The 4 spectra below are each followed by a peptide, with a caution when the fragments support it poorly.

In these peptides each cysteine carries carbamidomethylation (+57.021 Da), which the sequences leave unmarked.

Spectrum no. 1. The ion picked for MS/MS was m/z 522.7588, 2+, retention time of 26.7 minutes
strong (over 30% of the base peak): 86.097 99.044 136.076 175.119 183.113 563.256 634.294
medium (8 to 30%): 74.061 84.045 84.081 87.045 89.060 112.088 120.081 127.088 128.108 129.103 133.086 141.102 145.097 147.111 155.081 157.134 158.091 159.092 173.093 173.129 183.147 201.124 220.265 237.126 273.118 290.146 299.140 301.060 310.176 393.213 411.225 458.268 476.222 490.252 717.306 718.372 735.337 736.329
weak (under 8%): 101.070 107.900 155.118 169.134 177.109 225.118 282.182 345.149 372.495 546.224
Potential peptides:
1) (-17.03)-QVVTASWDR (99%)
Bond coverage: 6 of 8; Species: Mus musculus
Labelled peaks: 175.119 -> y1; 563.256 -> y4; 183.113 -> a2; 634.294 -> y5; 735.337 -> y6; 393.213 -> b4-H2O; 145.097 -> internal TA-CO; 159.092 -> immonium W; 201.124 -> internal VT; 476.222 -> y3; 74.061 -> immonium T; 273.118 -> y2-NH3; 173.129 -> internal VT-CO; 411.225 -> b4; 290.146 -> y2; 173.093 -> internal TA; 158.091 -> y1-NH3; 310.176 -> b3; 84.045 -> a1; 112.088 -> immonium R-NH3; 155.081 -> internal TA-H2O; 282.182 -> a3; 101.070 -> immonium Q

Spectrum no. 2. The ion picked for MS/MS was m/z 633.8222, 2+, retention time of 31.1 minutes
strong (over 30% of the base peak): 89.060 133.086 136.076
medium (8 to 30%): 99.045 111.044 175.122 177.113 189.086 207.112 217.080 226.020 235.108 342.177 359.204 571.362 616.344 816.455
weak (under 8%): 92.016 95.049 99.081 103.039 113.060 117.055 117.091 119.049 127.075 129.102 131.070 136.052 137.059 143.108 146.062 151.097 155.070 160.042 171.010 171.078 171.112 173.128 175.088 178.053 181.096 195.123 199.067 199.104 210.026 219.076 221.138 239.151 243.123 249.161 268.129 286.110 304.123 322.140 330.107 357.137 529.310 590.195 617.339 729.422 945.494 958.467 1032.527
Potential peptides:
1) YASESISGIPSR (99%)
Bond coverage: 8 of 11; Species: Mus musculus
Labelled peaks: 136.076 -> immonium Y; 207.112 -> a2; 616.344 -> y6; 359.204 -> y3; 816.455 -> y8; 235.108 -> b2; 342.177 -> y3-NH3; 175.122 -> y1; 729.422 -> y7; 529.310 -> y5; 1032.527 -> y10; 945.494 -> y9; 322.140 -> b3

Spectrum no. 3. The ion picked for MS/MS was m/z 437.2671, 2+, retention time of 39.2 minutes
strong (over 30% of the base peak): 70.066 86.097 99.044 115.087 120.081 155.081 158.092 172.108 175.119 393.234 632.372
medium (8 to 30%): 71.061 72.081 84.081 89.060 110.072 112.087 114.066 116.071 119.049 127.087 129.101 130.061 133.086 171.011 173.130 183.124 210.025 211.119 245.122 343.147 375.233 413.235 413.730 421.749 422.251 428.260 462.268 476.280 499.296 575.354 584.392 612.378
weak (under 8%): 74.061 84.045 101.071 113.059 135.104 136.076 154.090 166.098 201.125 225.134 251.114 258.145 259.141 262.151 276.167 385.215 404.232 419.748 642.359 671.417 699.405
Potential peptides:
1) TQRLLSR (40%)
2) GIATRLSR (15%)
The evidence is split between these peptides.
Labelled peaks (top candidate): 175.119 -> y1; 86.097 -> immonium L/I; 158.092 -> y1-NH3; 112.087 -> immonium R-NH3; 245.122 -> y2-NH3; 499.296 -> b4; 428.260 -> prec-H2O++; 375.233 -> y3; 612.378 -> b5; 84.045 -> immonium Q-NH3; 262.151 -> y2; 699.405 -> b6; 101.071 -> immonium Q; 74.061 -> a1; 671.417 -> a6

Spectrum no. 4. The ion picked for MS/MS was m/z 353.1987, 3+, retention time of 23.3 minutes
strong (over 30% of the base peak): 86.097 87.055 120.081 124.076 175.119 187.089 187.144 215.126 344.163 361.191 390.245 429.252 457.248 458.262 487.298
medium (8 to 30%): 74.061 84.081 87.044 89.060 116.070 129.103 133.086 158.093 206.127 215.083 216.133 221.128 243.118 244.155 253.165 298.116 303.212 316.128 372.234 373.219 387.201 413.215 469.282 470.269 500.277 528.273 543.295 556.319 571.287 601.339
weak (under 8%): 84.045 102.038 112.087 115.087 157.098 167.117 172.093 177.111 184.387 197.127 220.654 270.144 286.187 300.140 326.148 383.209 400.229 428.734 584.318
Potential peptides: no peptide assigned

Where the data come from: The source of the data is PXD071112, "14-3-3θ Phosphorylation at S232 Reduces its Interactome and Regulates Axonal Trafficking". The sample was sourced from Mus musculus. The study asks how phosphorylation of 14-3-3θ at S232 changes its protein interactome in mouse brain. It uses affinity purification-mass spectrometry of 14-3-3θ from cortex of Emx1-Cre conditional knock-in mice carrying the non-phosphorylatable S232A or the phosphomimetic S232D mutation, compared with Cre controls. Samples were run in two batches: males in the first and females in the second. The peptides result from digestion with trypsin. Instrument and fragmentation method: LTQ Orbitrap Velos, HCD.